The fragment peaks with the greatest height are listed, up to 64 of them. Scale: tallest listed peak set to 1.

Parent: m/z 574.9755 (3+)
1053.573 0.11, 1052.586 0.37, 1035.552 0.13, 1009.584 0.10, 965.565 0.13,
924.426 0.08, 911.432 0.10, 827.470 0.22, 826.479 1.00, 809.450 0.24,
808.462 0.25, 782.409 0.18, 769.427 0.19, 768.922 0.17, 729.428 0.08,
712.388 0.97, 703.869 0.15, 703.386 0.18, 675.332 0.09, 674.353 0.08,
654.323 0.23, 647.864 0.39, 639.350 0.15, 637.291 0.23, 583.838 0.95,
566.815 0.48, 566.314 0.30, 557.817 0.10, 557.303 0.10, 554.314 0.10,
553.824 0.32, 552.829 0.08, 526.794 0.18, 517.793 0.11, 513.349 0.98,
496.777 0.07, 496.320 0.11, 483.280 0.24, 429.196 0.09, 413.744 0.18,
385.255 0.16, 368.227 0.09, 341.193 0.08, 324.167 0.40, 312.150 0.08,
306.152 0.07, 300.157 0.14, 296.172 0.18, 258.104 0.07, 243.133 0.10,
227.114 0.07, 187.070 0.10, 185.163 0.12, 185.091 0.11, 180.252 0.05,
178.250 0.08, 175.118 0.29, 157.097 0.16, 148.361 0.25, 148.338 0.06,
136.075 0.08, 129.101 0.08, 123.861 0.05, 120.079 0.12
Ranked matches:
1. DAIEQPSRPTDKPLR (0.99)
Modified residues: none; Chemical formula: C73H123N23O25; Calculated mass: 1721.9060 Da; Precursor error: -0.8 ppm; Share of listed intensity explained: 66%; Bonds covered: 9 of 14; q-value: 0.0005; Precursor neutral mass: 1721.905 Da; Specificity: one end was not made by the enzyme; Residues the ladder does not order: D1-A2, P6-R8, T10-D11, P13-L14
Fragment matches: 826.479 is y7, 513.349 is y4, 712.388 is y12++, 583.838 is y10++, 647.864 is y11++, 1052.586 is y9-NH3, 175.118 is y1, 808.462 is y7-H2O, 809.450 is y7-NH3, 483.280 is y8-NH3++, 637.291 is b6-NH3, 654.323 is internal PSRPTD, 769.427 is y13++ iso1, 526.794 is y9-NH3++, 413.744 is y7++, 703.386 is y12-H2O++, 768.922 is y13++, 157.097 is internal PS-CO, 385.255 is y3, 639.350 is y11-NH3++, 703.869 is y12-NH3++, 300.157 is b3, 965.565 is y8-NH3, 185.091 is internal PS, 496.320 is y4-NH3, 243.133 is internal IE, 187.070 is b2, 368.227 is y3-NH3, 429.196 is b4, 729.428 is y6, 341.193 is internal PSR

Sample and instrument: Recorded for this sample: organism: Saccharomyces cerevisiae. Peptides were generated by digestion with trypsin. Ions fragmented via HCD.